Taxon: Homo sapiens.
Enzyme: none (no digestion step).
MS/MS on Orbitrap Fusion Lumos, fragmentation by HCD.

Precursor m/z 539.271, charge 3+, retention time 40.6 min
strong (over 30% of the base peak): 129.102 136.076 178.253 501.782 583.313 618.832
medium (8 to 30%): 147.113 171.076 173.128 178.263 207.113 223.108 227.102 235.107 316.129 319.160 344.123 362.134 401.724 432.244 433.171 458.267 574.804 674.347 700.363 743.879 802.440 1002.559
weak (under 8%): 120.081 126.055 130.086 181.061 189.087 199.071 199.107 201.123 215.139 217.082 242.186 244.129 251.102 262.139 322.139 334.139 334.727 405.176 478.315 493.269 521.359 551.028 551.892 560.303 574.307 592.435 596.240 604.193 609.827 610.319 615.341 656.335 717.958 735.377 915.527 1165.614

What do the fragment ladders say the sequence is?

Charge 3+ and m/z 539.271 put the neutral mass of the precursor at 1614.791 Da.

y series, reading in from the C-terminus, initial value water plus a proton (19.018):
y1 147.113: +128.095 = K
y2 262.139: +115.026 = D
y3 319.160: +57.021 = G
y4 432.244: +113.084 = L/I
y5 560.303: +128.059 = Q
y6 674.347: +114.044 = N
y7 802.440: +128.093 = K
y8 915.527: +113.087 = L/I
y9 1002.559: +87.032 = S
y10 1165.614: +163.055 = Y
What is left from the last y ion to MH+: 450.18 = unidentified residues

Reading, N- to C-terminus: [gap 450.18]YSLKNQLGDK (unresolved stretches are given as masses). L is written for L/I.

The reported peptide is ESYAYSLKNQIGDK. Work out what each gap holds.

ESYA accounts for the 450.18 gap (calc. 450.175).
The whole peptide comes to 1614.789 Da, against 1614.791 measured.

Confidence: 0.99
Peak annotations: 147.113 = y1; 262.139 = y2; 319.160 = y3; 432.244 = y4; 560.303 = y5; 674.347 = y6; 802.440 = y7; 401.724 = y7++; 915.527 = y8; 458.267 = y8++; 1002.559 = y9; 501.782 = y9++; 1165.614 = y10; 583.313 = y10++; 618.832 = y11++; 700.363 = y12++; 743.879 = y13++; 217.082 = b2; 129.102 = y1-H2O; 130.086 = y1-NH3; 244.129 = y2-H2O; 656.335 = y6-H2O; 493.269 = y9-NH3++; 574.307 = y10-H2O++; 574.804 = y10-NH3++; 609.827 = y11-H2O++; 610.319 = y11-NH3++; 199.071 = b2-H2O; 362.134 = b3-H2O; 433.171 = b4-H2O; 596.240 = b5-H2O; 189.087 = a2; 173.128 = internal SL-CO; 201.123 = internal SL; 207.113 = internal YA-CO; 223.108 = internal SY-CO; 235.107 = internal YA; 242.186 = internal LK; 251.102 = internal SY; 322.139 = internal SYA; 136.076 = Imm-Y